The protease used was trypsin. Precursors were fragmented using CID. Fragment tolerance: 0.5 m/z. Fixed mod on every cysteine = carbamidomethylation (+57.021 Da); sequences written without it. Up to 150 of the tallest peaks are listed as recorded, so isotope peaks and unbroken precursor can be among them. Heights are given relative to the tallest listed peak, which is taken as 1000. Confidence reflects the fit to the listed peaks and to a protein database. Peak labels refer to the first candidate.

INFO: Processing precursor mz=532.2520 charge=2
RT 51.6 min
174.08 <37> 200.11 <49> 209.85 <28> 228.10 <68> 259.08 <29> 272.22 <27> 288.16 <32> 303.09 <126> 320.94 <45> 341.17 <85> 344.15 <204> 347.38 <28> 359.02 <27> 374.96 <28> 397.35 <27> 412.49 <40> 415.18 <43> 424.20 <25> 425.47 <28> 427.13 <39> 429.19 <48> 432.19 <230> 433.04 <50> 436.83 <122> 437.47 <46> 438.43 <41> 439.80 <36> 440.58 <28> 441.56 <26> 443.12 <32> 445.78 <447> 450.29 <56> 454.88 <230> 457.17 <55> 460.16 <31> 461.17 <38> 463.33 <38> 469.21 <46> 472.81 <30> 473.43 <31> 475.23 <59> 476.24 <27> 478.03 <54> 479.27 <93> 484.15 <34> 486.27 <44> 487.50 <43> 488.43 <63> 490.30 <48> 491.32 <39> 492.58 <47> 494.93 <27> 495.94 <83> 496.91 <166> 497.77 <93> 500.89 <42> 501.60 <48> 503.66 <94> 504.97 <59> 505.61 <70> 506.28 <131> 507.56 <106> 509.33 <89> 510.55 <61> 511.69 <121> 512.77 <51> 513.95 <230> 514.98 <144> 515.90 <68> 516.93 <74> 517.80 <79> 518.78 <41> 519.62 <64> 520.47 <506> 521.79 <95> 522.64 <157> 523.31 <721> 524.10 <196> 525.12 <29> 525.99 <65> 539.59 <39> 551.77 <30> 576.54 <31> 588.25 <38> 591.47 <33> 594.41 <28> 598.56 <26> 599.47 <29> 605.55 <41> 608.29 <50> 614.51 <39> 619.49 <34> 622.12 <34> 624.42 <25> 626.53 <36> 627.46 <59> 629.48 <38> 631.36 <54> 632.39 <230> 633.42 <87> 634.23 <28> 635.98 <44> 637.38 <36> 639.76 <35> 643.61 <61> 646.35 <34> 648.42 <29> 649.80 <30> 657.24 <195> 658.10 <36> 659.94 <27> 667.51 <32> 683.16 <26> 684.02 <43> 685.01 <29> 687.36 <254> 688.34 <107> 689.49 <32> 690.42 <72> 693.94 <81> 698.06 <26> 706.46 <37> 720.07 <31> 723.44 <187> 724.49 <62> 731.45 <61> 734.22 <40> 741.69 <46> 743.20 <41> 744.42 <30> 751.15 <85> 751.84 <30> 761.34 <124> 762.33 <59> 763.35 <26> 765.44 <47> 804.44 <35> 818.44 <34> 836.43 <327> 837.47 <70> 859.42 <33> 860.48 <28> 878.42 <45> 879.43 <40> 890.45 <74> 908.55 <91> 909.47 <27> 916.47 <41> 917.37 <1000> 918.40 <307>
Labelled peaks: 917.37 b(8) | 523.31 precursor-H2O++ | 445.78 y(8)++ | 918.40 b(8) isotope | 632.39 y(6) | 432.19 y(4) or b(3) | 303.09 b(2) | 761.34 b(6) or y(7) | 633.42 y(6) isotope | 890.45 y(8) | 174.08 b(1)
Best hit: (ac)-MEEVTEGVK
Confidence: almost certain, 98%
Not ruled out: none in contention
Precursor mass error: -0.8 ppm; Explained intensity: 28%; Backbone bonds with an ion: 4 of 8; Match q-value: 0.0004; Stretches of unproven order: V4-V8